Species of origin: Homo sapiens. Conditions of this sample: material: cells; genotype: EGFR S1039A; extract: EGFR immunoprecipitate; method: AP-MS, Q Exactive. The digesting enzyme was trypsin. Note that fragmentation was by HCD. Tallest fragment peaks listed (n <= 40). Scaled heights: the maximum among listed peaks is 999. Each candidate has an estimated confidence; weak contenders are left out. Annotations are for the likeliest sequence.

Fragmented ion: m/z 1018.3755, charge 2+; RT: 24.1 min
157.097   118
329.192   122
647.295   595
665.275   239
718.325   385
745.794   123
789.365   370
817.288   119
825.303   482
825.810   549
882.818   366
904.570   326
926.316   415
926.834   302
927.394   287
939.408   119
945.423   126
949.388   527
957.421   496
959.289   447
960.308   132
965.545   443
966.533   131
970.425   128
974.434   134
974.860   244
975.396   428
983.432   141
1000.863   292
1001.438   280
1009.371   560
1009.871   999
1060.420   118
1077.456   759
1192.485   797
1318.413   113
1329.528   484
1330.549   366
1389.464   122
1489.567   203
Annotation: 329.192 y3, 647.295 y6, 718.325 y7, 789.365 y8, 949.388 y9, 1077.456 y10, 1192.485 y11, 1329.528 y12, 665.275 y12++, 1489.567 y13, 825.303 y14++, 882.818 y15++, 974.860 y17++, 959.289 b8, 1318.413 b11, 1389.464 b12, 1060.420 y10-NH3, 157.097 a2, 1009.371 parent-H2O++, 1009.871 parent-NH3++, 825.810 y14++ M+1
Candidate sequences:
* SPSDC[+57.0215]C[+57.0215]HN[+0.9840]QC[+57.0215]AAGC[+57.0215]TGPR [secure, 99%]
Modifications: carbamidomethylation on C5, carbamidomethylation on C6, deamidation on N8, carbamidomethylation on C10 and carbamidomethylation on C14
Calculated mass: 2034.7401 Da
Error: -1.8 ppm
Intensity explained: 64%
Cleavages seen: 12 of 17
Protein: Epidermal growth factor receptor (EGFR, P00533)
Location: 227-244
Organism: Homo sapiens
Residues the ladder does not order: P2-S3, G13-T15, G16-R18